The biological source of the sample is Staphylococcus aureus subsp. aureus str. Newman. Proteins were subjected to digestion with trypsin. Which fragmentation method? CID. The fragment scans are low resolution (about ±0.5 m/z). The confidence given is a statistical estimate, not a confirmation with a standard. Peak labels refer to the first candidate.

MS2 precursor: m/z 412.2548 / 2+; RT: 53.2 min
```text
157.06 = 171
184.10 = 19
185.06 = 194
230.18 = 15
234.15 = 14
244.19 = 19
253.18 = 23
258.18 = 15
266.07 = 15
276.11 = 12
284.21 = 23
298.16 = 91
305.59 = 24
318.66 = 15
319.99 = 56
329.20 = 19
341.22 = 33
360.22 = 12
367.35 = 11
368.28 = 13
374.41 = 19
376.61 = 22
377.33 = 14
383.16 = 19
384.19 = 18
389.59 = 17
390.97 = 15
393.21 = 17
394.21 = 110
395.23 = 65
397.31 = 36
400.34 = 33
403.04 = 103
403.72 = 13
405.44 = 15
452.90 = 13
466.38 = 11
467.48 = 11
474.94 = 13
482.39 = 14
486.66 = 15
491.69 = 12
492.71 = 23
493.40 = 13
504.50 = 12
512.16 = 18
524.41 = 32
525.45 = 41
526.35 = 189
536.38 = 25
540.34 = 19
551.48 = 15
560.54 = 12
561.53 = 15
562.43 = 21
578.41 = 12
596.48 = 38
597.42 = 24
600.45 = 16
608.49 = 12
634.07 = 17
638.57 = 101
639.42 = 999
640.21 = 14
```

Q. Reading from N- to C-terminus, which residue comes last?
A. It is lysine (K).

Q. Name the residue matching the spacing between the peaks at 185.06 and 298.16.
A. The difference is 113.10, which corresponds to leucine or isoleucine (L/I), residue mass 113.08.

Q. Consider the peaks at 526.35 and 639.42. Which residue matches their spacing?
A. The residue mass of leucine or isoleucine (L/I) is 113.08, which matches the gap of 113.07.

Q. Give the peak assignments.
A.
ion	m/z
y2 +EK(+8.01)	284.21
y4 +LE	526.35
y5 +L	639.42
b2 +AI	185.06
b3 +L	298.16
a2	157.06
p-H2O²⁺	403.04

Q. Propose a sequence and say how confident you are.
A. AILLEEK(+8.01) (confidence 0.95)